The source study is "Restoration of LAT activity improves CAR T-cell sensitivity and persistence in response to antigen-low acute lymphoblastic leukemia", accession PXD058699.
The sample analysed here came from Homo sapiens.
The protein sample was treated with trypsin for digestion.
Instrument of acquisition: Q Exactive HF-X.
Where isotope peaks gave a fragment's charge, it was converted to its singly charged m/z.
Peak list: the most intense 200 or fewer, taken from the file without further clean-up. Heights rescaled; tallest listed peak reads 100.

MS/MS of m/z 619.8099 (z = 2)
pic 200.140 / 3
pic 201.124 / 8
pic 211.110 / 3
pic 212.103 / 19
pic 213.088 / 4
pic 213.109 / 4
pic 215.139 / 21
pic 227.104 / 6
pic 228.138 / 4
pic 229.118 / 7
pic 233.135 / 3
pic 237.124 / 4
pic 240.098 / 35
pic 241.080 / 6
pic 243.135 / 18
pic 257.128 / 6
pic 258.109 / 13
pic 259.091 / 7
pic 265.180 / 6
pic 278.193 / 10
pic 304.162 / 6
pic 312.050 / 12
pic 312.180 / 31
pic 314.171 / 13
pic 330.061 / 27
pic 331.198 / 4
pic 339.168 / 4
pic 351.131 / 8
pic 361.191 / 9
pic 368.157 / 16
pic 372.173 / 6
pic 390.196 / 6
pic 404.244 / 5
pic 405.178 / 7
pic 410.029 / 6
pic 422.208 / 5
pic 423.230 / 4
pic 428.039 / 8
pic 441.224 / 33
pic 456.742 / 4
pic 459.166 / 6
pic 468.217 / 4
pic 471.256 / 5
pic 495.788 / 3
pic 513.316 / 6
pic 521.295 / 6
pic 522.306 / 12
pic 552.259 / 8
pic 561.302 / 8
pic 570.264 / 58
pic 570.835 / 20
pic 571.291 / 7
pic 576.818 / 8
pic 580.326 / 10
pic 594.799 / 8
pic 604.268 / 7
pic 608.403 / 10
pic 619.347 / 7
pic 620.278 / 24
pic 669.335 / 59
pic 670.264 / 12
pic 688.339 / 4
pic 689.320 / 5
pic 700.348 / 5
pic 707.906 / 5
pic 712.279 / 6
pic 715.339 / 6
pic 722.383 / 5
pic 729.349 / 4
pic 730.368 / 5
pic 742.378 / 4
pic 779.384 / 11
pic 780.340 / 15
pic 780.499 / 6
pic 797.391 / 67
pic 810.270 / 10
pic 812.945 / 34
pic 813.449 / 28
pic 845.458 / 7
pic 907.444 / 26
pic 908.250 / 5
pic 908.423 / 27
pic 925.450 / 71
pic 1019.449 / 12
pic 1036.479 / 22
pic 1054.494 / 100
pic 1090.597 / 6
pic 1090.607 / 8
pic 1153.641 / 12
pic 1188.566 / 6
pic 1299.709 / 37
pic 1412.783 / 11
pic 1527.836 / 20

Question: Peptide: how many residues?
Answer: A total of 10 residues.

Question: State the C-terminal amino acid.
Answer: The residue is arginine (R).

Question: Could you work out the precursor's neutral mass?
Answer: The m/z less the proton mass (1.00728), all multiplied by 2, is 1237.605 Da.

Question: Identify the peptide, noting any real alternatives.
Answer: ALEQQVEEMR[Label:13C(6)] [99%]

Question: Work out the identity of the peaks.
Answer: 312.180: y2 +MR[Label:13C(6)]; 441.224: y3 +E; 570.264: y4 +E; 669.335: y5 +V; 797.391: y6 +Q; 925.450: y7 +Q; 1054.494: y8 +E; 314.171: b3 +ALE; 552.259: y4-H2O; 779.384: y6-H2O; 390.196: y6-H2O^2+; 907.444: y7-H2O; 908.423: y7-NH3; 1036.479: y8-H2O; 201.124: int. VE-CO; 211.110: int. VE-H2O; 215.139: int. LE-CO; 229.118: int. VE; 240.098: int. EQ-H2O; 241.080: int. EE-H2O; 243.135: int. LE; 258.109: int. EQ; 259.091: int. EE

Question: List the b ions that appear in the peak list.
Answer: b3.

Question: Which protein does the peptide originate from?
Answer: Myosin-10 (MYH10, P35580), residues 1536 to 1545.

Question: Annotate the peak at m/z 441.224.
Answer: m/z 441.224 = y3; the last 3 residues (EMR), charge 1+.

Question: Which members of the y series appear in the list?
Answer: y2, y3, y4, y5, y6, y7 and y8.